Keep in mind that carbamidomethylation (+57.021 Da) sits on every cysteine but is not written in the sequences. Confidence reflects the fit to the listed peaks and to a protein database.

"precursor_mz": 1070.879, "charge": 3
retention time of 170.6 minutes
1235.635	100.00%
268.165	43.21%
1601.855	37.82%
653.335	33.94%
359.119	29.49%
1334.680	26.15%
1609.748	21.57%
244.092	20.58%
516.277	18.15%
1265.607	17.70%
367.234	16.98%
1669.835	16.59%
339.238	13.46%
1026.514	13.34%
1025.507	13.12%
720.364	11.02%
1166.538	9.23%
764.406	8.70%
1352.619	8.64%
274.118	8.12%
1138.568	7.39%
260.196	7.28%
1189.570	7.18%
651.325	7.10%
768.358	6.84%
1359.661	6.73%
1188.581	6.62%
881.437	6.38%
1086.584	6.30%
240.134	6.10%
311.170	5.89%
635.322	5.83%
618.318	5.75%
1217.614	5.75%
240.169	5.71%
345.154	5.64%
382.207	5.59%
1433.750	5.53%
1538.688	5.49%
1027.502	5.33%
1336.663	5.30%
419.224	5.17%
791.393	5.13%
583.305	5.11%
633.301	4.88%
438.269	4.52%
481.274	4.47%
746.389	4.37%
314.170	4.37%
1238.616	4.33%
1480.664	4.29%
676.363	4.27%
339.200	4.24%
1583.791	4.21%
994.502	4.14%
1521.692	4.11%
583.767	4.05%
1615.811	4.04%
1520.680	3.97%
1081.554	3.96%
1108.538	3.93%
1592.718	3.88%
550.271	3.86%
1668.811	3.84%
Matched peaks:
  419.224 y4
  516.277 y5 +P
  653.335 y6 +H
  768.358 y7 +D
  881.437 y8 +I
  1081.554 y10 +SL
  1138.568 y11 +G
  1235.635 y12 +P
  618.318 y12++
  1334.680 y13 +V
  1433.750 y14 +V
  1601.855 y16 +PA
  550.271 b5
  651.325 b6 +T
  764.406 b7 +I
  1166.538 b11
  583.767 b11++
  1265.607 b12 +V
  633.301 b12++
  1352.619 b13 +S
  1538.688 b14 +W
  1609.748 b15 +A
  635.322 y6-H2O
  1217.614 y12-H2O
  746.389 b7-H2O
  1520.680 b14-H2O
  1521.692 b14-NH3
  1592.718 b15-NH3
  240.134 APA internal
  268.165 PAV internal
  274.118 SW internal
  339.200 APAV internal
  345.154 SWA internal
  367.234 PAVV internal
  583.305 PGSLID internal
Putative peptide: INNAHTIGCNAVSWAPAVVPGSLIDHPSGQK (0.99)
Mods: only the fixed ones
Backbone bonds with an ion: 18 of 30
Source protein: Protein SEC13 homolog (SEC13, P55735)
Taxon: Homo sapiens
Order taken from the database: I1-H5, G8-A11, P16-A17, S22-L23, S28-K31

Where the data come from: The sample was taken from Homo sapiens. Sample details: material: cell line; strain: OVSAHO. Proteolytic enzyme: trypsin. Precursors were fragmented using HCD.